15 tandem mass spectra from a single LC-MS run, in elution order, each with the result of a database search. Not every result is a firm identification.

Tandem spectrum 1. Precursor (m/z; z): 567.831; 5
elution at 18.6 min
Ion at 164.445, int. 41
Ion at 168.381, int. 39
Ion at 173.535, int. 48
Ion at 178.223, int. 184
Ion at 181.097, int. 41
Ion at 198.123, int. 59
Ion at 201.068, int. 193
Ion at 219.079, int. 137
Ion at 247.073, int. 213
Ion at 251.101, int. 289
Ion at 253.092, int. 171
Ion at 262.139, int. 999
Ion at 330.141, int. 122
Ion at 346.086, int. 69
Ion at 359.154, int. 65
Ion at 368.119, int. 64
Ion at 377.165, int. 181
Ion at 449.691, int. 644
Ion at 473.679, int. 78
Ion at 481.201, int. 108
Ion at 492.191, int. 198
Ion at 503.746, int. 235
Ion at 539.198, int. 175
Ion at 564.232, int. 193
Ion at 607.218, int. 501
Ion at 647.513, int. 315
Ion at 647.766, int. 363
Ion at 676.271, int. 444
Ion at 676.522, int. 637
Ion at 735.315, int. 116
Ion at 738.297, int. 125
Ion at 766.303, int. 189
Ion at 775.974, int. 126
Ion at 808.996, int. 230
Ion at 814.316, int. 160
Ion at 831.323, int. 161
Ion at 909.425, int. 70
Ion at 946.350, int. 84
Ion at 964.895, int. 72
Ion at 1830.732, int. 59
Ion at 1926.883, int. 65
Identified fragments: no ion series assigned
Proposed sequence: no confident match

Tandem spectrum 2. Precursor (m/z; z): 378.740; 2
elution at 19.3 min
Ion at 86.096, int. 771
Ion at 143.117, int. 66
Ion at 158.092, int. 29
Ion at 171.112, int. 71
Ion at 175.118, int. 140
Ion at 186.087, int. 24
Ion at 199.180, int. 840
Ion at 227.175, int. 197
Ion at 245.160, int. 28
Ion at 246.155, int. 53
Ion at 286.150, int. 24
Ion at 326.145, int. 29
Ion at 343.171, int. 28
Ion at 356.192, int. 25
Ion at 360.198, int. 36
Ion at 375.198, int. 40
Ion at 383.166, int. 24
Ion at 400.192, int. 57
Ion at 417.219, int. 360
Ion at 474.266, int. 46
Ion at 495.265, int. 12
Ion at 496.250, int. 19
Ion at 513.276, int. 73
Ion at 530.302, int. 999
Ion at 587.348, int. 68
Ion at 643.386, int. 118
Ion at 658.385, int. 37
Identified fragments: y1 +R (175.118), y2 +A (246.155), y3 +N (360.198), y5 +AV (530.302), y6 +I (643.386), b2 +LI (227.175), y1-NH3 (158.092), y3-NH3 (343.171), y5-NH3 (513.276), a2 (199.180), int. AV-CO (143.117), int. AV (171.112), int. NA (186.087), int. AVNA (356.192), L/I immonium (86.096)
Proposed sequence: LIAVNAR
P(correct): 80%
Competing matches: something unlisted (20%)

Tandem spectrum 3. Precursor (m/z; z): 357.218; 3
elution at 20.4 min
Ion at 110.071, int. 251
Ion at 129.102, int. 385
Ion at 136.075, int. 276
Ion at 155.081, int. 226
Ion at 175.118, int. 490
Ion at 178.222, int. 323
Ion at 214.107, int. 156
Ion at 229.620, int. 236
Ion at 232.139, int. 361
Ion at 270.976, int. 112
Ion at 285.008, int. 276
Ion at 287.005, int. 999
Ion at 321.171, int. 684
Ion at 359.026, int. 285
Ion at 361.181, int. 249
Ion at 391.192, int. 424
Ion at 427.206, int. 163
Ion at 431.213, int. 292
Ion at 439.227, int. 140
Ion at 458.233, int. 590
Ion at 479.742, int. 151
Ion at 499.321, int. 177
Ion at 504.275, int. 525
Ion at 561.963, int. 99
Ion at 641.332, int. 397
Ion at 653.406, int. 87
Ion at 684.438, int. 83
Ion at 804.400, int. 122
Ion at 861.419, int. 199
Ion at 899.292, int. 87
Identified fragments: y1 +R (175.118), y2 +G (232.139), y3 +E (361.181), y4 +P (458.233), y4++ (229.620), b5 (499.321), a2 (129.102)
Proposed sequence: VGKLTIPEGR
P(correct): 90%
Modified residues: none; Organism: Mycolicibacterium smegmatis
Likely also present: LPGYHLSER (3+, m/z 357.86): y3 (391.192), y4 (504.275), y5 (641.332), y6 (804.400), y7 (861.419)

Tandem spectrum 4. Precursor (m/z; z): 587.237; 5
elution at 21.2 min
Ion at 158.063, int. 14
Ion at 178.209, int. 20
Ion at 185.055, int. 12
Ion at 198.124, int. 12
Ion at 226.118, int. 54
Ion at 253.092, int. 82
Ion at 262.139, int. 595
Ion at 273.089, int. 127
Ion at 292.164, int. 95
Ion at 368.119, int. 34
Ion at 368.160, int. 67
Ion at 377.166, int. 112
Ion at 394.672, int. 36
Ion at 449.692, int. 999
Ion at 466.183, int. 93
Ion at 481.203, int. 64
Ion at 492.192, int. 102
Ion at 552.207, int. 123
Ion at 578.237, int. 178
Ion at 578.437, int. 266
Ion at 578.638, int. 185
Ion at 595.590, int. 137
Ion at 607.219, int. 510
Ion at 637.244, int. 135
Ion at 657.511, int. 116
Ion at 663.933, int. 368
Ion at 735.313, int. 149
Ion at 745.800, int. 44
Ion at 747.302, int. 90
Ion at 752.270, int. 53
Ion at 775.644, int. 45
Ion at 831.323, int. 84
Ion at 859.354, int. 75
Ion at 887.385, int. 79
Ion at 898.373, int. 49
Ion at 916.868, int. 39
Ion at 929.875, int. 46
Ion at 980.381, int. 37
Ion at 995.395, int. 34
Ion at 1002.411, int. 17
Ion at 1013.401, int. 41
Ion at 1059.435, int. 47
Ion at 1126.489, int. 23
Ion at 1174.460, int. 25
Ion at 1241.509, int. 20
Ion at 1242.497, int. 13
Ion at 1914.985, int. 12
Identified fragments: no ion series assigned
Proposed sequence: not identified

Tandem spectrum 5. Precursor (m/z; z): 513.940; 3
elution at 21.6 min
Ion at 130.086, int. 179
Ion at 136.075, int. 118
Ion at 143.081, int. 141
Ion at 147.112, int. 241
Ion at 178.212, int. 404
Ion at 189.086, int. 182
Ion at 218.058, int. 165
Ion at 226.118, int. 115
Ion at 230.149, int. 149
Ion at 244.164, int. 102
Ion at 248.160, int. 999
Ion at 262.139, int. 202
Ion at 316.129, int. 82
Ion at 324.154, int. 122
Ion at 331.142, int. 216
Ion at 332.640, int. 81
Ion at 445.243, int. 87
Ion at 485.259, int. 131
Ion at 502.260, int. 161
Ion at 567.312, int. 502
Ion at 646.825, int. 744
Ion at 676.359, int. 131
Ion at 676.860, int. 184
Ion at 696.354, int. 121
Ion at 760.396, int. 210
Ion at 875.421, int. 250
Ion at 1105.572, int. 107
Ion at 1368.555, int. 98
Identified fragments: no ion series assigned
Proposed sequence: unassigned

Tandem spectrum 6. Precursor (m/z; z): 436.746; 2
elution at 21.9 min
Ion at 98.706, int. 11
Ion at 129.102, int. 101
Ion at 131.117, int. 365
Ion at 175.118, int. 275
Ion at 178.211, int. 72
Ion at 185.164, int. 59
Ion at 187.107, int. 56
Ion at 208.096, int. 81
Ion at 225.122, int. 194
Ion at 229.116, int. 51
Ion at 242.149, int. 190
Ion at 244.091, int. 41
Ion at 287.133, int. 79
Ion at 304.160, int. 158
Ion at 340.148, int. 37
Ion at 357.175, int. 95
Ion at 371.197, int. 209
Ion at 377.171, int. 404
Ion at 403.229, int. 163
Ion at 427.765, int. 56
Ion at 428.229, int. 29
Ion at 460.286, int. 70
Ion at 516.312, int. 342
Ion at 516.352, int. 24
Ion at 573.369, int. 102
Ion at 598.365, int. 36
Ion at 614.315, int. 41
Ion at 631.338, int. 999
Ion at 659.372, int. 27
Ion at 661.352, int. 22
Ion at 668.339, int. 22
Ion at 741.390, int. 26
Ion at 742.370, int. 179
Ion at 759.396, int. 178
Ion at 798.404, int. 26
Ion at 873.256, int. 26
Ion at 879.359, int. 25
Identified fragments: y1 +R (175.118), y2 +E (304.160), y3 +V (403.229), y4 +L (516.312), y5 +D (631.338), y6 +Q (759.396), b2 +LQ (242.149), b3 +D (357.175), y2-NH3 (287.133), y5-NH3 (614.315), y6-H2O (741.390), y6-NH3 (742.370), y6-H2O++ (371.197), b2-NH3 (225.122), b3-NH3 (340.148), precursor-NH3++ (428.229), int. DL (229.116), int. QD (244.091)
Proposed sequence: LQDLVER
P(correct): 99%
Modified residues: none; Organism: Mycolicibacterium smegmatis

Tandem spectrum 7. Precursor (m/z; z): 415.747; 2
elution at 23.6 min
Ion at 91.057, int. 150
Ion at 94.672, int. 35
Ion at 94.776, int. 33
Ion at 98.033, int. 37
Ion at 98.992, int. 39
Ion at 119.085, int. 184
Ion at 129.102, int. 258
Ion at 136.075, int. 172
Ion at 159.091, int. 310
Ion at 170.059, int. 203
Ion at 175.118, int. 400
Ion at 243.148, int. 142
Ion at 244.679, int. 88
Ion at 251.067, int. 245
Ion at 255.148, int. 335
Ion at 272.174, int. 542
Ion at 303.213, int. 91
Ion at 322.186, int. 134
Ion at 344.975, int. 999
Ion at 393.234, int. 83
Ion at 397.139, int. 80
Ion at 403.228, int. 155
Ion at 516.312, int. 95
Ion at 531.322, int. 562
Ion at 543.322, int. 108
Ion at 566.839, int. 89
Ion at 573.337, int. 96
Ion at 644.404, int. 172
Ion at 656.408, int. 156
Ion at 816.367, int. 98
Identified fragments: no ion series assigned
Proposed sequence: no confident match

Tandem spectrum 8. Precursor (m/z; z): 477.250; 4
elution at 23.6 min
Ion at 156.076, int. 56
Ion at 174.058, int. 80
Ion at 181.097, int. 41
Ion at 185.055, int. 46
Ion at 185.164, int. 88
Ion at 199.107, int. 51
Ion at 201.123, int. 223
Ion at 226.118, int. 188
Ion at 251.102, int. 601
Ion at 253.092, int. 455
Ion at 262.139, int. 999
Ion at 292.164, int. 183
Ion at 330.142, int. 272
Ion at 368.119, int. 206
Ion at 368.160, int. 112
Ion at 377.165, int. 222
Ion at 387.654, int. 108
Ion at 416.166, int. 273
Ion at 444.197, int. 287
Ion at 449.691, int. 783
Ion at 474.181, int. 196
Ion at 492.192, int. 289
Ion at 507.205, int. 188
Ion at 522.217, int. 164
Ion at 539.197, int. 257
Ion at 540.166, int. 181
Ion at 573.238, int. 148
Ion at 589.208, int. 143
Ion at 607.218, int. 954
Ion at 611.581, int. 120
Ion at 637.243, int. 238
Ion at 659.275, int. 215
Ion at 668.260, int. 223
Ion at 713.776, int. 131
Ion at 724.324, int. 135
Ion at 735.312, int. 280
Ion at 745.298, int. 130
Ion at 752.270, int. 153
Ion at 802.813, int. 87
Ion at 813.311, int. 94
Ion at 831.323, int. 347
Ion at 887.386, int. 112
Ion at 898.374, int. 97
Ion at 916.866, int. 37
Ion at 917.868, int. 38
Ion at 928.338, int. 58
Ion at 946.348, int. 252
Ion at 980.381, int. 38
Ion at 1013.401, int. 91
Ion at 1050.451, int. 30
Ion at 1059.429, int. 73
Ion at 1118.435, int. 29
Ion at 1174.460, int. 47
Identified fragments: no ion series assigned
Proposed sequence: unknown

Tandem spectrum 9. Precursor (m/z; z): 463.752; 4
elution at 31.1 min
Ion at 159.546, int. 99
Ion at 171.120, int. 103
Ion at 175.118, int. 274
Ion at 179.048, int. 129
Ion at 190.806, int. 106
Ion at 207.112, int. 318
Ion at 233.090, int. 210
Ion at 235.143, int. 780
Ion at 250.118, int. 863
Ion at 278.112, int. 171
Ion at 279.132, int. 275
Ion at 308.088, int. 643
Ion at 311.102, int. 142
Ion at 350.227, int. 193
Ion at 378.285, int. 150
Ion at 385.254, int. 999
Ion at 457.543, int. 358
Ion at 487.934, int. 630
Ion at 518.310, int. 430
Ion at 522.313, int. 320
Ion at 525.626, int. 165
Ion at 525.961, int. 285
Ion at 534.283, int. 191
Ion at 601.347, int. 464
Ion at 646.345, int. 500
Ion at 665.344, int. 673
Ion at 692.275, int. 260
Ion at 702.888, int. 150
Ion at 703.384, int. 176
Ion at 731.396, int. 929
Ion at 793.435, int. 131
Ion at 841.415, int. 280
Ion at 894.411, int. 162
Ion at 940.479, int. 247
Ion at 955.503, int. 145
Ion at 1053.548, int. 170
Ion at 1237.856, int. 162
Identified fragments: y1 +R (175.118), y3 +PL (385.254), y4 +H (522.313), y12++ (646.345), y13++ +L (702.888), y14++ +G (731.396), y14+++ (487.934), y15+++ +L (525.626), b2 +NY (278.112), a2 (250.118), y15+++ isotope (525.961), y13++ isotope (703.384)
Proposed sequence: NYLGLAERGGAEVHPLR
P(correct): 90%
Modified residues: none; Organism: Mycolicibacterium smegmatis

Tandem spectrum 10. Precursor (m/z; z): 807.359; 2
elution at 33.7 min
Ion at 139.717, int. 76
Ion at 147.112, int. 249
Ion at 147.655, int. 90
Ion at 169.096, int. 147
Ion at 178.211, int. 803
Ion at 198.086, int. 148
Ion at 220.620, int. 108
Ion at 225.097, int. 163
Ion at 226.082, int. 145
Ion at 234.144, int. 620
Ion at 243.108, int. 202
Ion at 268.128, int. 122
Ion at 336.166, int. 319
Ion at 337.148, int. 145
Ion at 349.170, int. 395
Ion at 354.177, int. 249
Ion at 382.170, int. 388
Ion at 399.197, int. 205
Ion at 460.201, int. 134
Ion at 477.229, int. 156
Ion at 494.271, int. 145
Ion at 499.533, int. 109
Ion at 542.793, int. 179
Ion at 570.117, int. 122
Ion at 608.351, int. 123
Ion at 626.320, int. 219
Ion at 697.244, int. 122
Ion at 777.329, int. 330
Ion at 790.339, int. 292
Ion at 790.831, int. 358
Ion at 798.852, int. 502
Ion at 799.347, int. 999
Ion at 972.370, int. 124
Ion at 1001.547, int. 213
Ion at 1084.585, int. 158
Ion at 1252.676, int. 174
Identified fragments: no ion series assigned
Proposed sequence: unknown

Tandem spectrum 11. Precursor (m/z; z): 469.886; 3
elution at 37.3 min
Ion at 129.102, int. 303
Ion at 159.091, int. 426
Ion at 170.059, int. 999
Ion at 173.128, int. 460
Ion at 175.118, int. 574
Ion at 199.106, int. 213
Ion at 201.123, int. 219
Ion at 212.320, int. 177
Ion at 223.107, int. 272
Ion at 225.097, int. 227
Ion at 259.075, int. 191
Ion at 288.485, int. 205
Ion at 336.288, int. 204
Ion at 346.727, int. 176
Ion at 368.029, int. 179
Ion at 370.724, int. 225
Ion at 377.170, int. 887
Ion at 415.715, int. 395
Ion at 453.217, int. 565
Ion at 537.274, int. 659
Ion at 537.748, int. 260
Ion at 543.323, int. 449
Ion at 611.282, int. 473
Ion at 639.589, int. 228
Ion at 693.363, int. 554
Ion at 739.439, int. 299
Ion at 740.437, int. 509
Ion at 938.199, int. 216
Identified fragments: y1 +R (175.118), y4 +NFT (537.274), y6 +GV (693.363), y7++ +H (415.715), y9++ +DE (537.748), y10++ +F (611.282), W immonium (159.091)
Proposed sequence: WFDEHGVNFTR
P(correct): 98%
Modified residues: none; Organism: Mycolicibacterium smegmatis

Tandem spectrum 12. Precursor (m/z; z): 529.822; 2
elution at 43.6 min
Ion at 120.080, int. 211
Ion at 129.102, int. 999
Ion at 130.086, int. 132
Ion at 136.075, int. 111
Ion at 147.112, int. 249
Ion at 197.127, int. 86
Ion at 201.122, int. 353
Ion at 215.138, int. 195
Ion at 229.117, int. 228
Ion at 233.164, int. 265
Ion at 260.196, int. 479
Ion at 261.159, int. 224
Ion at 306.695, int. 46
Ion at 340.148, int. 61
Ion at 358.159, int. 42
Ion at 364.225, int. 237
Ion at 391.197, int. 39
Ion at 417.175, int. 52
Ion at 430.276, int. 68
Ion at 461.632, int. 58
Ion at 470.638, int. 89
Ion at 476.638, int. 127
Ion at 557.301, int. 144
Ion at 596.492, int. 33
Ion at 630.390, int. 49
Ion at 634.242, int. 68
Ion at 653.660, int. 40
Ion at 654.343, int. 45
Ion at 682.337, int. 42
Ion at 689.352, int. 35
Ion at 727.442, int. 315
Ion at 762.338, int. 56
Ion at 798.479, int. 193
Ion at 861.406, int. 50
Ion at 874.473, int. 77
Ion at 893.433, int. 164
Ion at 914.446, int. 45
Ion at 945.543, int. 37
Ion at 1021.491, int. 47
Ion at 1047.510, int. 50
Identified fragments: y4 (430.276), y6 +TV (630.390), y7 +P (727.442), y7++ (364.225), y8 +A (798.479), y9 +F (945.543), b2 +LF (261.159), y6-H2O++ (306.695), a2 (233.164), F immonium (120.080)
Proposed sequence: LFAPTVAALR
P(correct): 90%
Modified residues: none; Organism: Mycolicibacterium smegmatis

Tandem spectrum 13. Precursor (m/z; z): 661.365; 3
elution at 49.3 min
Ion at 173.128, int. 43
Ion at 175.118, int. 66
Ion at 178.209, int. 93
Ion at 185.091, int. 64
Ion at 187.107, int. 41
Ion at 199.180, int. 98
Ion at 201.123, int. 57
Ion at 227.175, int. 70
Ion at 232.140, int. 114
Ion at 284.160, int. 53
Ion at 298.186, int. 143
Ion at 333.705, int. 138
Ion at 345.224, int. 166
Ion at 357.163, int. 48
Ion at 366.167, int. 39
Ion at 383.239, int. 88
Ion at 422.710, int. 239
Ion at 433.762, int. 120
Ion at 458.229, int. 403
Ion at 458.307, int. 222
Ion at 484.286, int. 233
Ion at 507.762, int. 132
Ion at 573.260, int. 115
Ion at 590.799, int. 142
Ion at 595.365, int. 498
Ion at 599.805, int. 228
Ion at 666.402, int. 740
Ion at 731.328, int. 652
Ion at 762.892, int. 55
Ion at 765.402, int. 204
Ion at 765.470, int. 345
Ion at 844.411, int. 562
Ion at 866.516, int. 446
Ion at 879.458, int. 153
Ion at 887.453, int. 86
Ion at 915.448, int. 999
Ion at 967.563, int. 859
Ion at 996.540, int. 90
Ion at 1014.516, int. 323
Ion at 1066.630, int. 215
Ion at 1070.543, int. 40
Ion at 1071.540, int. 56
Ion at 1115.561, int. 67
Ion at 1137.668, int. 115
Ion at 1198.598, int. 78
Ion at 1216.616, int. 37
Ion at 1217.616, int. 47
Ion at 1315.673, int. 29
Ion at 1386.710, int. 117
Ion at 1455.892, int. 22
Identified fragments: y1 +R (175.118), y2 +G (232.140), y3 +L (345.224), y4 +L (458.307), y5 +H (595.365), y5++ (298.186), y6 +A (666.402), y6++ (333.705), y7 +V (765.470), y7++ (383.239), y8 +T (866.516), y8++ (433.762), y9 +T (967.563), y9++ (484.286), y10 +V (1066.630), y11 +A (1137.668), b4 (458.229), b5 +D (573.260), b7 +TG (731.328), b7++ (366.167), b8 +L (844.411), b8++ (422.710), b9 +A (915.448), b10 +V (1014.516), b10++ (507.762), b11 +T (1115.561), b12 +T (1216.616), b13 +V (1315.673), b14 +A (1386.710), b7-H2O++ (357.163), b12-H2O (1198.598), b12-H2O++ (599.805), a9 (887.453), int. VT-CO (173.128), int. LL-CO (199.180), int. VT (201.123), int. LL (227.175), b12 isotope (1217.616)
Proposed sequence: RTAEDTGLAVTTVAHLLGR at M+1
P(correct): 90%
Modified residues: none

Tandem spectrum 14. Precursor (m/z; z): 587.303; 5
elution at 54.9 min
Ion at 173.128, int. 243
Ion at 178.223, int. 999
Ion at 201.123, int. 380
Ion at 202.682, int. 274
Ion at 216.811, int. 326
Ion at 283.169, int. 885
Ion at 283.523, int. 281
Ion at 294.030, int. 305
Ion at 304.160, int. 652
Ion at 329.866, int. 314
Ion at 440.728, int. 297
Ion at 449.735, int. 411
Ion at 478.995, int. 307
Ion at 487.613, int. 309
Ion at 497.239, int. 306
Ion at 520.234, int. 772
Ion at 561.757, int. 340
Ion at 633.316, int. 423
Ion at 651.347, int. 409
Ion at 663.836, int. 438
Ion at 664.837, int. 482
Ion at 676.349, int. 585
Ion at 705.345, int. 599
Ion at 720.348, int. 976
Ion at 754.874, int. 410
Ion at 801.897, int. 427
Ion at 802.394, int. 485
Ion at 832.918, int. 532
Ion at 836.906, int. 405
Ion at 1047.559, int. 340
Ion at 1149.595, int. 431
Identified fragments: y4++ (283.169), y7++ +FAD (449.735), y16+++ (651.347), b12++ (705.345), b13++ +V (754.874), b15++ +VG (832.918), y7-H2O++ (440.728)
Proposed sequence: TEGAETVRHWLEVVGLQEFADHRPR
P(correct): 80%
Competing matches: something unlisted (20%)

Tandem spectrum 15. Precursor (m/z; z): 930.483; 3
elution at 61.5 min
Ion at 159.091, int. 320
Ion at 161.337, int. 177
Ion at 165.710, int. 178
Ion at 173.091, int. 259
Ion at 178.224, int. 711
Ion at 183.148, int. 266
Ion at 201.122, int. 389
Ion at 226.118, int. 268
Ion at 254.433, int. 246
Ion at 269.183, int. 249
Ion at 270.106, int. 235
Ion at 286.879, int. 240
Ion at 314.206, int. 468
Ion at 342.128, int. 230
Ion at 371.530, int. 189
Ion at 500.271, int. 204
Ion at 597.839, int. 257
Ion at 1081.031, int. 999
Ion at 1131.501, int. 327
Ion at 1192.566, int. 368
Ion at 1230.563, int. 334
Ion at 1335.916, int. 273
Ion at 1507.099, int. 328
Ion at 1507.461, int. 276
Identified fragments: no ion series assigned
Proposed sequence: not identified

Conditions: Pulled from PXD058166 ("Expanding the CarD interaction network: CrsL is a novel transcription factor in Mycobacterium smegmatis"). The analysed material came from Mycolicibacterium smegmatis. The sample: material: cells; genotype: ApeB-FLAG; treatment: anhydrotetracycline induction; dose: 10 ng/mL anhydrotetracycline; time: stationary phase (24 h); medium: Middlebrook 7H9 with 0.2% glycerol and 0.05% Tween 80; extract: anti-FLAG immunoprecipitation eluate. Proteins were proteolysed with trypsin. Setup: Orbitrap Fusion Lumos, HCD.